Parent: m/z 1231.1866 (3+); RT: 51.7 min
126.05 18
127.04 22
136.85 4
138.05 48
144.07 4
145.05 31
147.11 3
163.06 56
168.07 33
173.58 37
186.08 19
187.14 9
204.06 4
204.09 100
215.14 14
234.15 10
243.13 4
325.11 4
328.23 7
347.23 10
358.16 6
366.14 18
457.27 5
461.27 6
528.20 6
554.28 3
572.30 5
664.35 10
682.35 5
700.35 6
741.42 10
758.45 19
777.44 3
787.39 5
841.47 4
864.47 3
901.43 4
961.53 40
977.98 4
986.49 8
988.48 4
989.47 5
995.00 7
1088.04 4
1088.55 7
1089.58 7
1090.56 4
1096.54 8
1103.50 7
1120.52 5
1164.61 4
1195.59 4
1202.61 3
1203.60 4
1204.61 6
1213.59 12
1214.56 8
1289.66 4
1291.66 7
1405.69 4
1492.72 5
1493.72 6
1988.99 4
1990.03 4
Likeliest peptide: TLLEDQSNSDQPSLN[Glycan:HexNAc2Hex8]LSK
Probability correct: 90%
Formula: C146H243N25O84
Calculated mass: 3690.5512 Da
Explained intensity: 53%
Bonds covered: 13 of 17
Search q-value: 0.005
Observed mass: 3690.538 Da
Stretches of unproven order: T1-L2, S9-D10, P12-L14
Peak annotations:
204.09 → oxonium HexNAc
138.05 → oxonium HexNAc fragment
168.07 → oxonium HexNAc-2H2O
186.08 → oxonium HexNAc-H2O
758.45 → y7
366.14 → oxonium HexHexNAc
215.14 → b2
234.15 → y2
741.42 → y7-NH3
347.23 → y3
187.14 → a2
1096.54 → Y1 2+
328.23 → b3
1088.55 → y10
995.00 → Y0 2+
1103.50 → b10
700.35 → b6
358.16 → LED internal
528.20 → oxonium Hex2HexNAc
461.27 → y4
787.39 → b7
682.35 → b6-H2O
572.30 → b5
457.27 → b4
1988.99 → Y0
901.43 → b8
144.07 → oxonium HexNAc fragment
147.11 → y1
1202.61 → y11
554.28 → b5-H2O

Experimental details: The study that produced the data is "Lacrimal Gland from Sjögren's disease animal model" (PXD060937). Species: Mus musculus. Experimental condition: material: lacrimal gland; strain: BALB/c; health: healthy control; time: 38 weeks of age; extract: urea lysate, S-Trap tryptic digest. Proteolysis: trypsin. Mass spectrometer Orbitrap Fusion ETD, fragmentation HCD.